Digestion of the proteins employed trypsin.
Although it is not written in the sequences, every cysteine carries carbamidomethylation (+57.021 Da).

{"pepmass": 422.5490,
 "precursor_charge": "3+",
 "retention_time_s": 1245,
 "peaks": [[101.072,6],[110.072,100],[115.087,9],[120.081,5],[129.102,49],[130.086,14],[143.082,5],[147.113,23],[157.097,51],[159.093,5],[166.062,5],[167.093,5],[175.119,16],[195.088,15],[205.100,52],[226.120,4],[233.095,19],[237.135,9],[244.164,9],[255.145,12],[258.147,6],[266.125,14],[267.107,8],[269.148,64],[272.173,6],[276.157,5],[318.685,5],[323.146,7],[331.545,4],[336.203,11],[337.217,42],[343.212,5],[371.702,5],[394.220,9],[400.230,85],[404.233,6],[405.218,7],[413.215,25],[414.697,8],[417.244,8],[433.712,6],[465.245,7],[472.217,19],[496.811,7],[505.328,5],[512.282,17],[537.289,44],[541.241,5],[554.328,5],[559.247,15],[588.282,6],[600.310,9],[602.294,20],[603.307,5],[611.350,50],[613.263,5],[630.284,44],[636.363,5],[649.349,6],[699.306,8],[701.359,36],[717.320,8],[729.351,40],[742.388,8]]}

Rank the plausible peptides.
  READSAVHGAPR, 99%

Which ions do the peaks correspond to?
110.072: H immonium, 167.093: internal-HG-CO, 175.119: y1+, 195.088: internal-HG, 226.120: internal-GAP, 237.135: internal-VH, 255.145: y2-NH3+, 258.147: internal-SAV, 266.125: internal-HGA, 269.148: y5++, 272.173: y2+, 318.685: y6++, 343.212: y3+, 400.230: y4+, 433.712: b8++, 472.217: b4+, 537.289: y5+, 541.241: b5-H2O+, 559.247: b5+, 602.294: a6+, 613.263: b6-NH3+, 630.284: b6+, 636.363: y6+, 701.359: a7+, 729.351: b7+

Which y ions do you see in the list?
y1, y2, y3, y4, y5 and y6.